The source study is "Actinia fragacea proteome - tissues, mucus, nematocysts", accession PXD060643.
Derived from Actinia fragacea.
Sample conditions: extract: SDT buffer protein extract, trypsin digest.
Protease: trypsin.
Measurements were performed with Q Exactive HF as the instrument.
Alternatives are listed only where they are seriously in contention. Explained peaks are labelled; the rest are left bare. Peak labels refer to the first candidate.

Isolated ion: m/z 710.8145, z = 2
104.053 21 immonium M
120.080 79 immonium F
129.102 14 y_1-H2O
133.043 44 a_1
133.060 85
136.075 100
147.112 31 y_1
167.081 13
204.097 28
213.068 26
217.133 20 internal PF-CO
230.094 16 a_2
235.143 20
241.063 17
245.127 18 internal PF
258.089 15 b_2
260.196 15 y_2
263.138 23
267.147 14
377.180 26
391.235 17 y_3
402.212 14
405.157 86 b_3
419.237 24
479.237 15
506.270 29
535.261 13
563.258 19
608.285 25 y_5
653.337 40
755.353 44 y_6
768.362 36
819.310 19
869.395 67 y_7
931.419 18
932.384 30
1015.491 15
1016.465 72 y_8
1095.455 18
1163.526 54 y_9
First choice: C(cam)PFFNFGC(cam)MLK
P(correct): 99%
Alternatives: -
PTMs: carbamidomethylation on C1 and carbamidomethylation on C8
Theoretical neutral mass: 1419.6138 Da
Mass error: +0.5 ppm
Precursor neutral mass: 1419.614 Da
Order not fixed by the main ion series: C1-P2, G7-C8